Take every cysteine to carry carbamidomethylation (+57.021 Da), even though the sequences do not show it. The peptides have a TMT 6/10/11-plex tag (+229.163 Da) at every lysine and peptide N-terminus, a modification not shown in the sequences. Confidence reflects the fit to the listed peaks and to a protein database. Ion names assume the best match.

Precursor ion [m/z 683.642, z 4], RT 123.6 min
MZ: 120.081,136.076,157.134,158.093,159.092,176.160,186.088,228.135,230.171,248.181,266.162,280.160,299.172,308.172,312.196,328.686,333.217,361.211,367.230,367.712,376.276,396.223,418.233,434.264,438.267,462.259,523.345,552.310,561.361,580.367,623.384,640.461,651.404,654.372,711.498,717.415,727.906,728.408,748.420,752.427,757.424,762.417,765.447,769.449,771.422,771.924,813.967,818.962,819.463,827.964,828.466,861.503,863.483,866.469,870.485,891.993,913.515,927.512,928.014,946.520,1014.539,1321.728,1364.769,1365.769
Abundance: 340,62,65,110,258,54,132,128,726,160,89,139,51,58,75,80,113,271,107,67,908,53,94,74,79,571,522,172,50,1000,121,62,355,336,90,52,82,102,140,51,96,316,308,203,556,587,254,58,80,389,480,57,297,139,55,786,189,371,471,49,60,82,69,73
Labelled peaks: 376.276 -> y1 +K | 523.345 -> y2 +F | 580.367 -> y3 +G | 651.404 -> y4 +A | 765.447 -> y5 +N | 361.211 -> b1 +M | 462.259 -> b2 +T | 769.449 -> b5 +PPL | 654.372 -> b10++ | 727.906 -> b11++ +F | 771.422 -> b12++ +S | 827.964 -> b13++ +L | 863.483 -> b14++ +A | 891.993 -> b15++ +G | 927.512 -> b16++ +A | 748.420 -> y5-NH3 | 861.503 -> y6-NH3 | 762.417 -> b12-H2O++ | 818.962 -> b13-H2O++ | 333.217 -> a1 | 434.264 -> a2 | 158.093 -> int(NA-CO) | 186.088 -> int(NA) | 228.135 -> int(LN) | 299.172 -> int(ALN) | 120.081 -> immonium F | 230.171 -> whole tag | 728.408 -> b11++ iso1 | 771.924 -> b12++ iso1 | 819.463 -> b13-H2O++ iso1 | 828.466 -> b13++ iso1 | 928.014 -> b16++ iso1
Shortlist:
  MTPPLPARVDFSLAGALNAGFK (prob. 99%)
Modifications: only the fixed ones
Formula: C120[13C]8H205N29[15N]2O32S
Intensity explained: 78%
Bonds covered: 15 of 21
Protein's organism: Mus musculus
Residues whose order the peaks leave open: P3-L5, P6-D10

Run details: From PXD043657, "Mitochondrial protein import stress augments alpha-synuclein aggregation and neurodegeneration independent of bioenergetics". The material is from Mus musculus. The sample: material: spinal cord, Triton X-100 insoluble fraction; extract: 0.5% Triton X-100 insoluble fraction. Proteins were proteolysed with trypsin. Run on Orbitrap Fusion Lumos.